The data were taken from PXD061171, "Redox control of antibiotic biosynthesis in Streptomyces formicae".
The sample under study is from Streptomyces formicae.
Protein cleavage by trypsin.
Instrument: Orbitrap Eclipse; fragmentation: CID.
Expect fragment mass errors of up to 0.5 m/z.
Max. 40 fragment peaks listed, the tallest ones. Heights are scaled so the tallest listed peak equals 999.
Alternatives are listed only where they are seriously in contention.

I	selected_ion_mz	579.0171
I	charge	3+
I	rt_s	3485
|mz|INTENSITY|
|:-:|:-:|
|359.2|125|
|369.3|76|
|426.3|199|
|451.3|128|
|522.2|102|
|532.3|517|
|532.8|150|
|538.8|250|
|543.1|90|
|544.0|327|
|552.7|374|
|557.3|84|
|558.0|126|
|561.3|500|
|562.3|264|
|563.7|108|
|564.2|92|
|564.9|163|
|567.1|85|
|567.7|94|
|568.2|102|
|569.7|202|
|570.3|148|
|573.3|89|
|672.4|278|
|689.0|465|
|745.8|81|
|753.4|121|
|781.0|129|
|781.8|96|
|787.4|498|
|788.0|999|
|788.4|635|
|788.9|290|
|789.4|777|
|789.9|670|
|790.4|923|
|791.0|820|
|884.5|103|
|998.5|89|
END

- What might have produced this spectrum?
  * (+304.21)-K(+304.21)NPDIAELAR [99%]

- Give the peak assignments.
  y3 at 359.2; b1²⁺ at 369.3; b2²⁺ at 426.3; b4²⁺ at 532.3; precursor-H2O³⁺ at 573.3; y6 at 672.4; b7²⁺ at 689.0; b8²⁺ at 745.8; b9²⁺ at 781.0; y7 at 787.4; y8 at 884.5; y9 at 998.5

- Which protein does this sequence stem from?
  Argininosuccinate lyase (argH, A0A291Q4E4), residues 293 to 302.